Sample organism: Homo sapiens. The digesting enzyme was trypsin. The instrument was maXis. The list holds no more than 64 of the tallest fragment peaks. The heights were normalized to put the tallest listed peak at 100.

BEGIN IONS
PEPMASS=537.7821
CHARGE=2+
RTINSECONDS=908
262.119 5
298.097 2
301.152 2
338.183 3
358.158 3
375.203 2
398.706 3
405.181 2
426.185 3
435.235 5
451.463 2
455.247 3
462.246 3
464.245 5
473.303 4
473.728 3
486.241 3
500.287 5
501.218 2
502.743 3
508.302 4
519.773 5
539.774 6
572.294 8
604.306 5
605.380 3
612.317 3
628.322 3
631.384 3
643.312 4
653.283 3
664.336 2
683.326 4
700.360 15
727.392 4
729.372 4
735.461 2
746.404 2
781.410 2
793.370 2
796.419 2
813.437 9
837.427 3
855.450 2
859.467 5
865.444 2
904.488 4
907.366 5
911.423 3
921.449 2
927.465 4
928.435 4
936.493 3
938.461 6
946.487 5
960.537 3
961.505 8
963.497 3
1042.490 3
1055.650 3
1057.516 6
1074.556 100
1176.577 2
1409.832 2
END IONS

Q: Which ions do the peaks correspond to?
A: b2 262.12 | b3 375.20 | y6-NH3^2+ 398.71 | y3 435.24 | y7^2+ 464.25 | b4-NH3 486.24 | y4 572.29 | y5-NH3 683.33 | y5 700.36 | y6-NH3 796.42 | y6 813.44 | b7-NH3 911.42 | y7 927.47 | b7 928.44

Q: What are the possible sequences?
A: FNIQHC[Carbamidomethyl]KK
Reliability: secure, 99%
Runners-up: -

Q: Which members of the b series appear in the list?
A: b2, b3 and b7.

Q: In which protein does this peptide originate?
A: Alpha-1-antitrypsin (SERPINA1, P01009), residues 251 to 258.

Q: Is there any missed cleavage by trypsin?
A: Missed cleavages: 1; C-terminal to K7.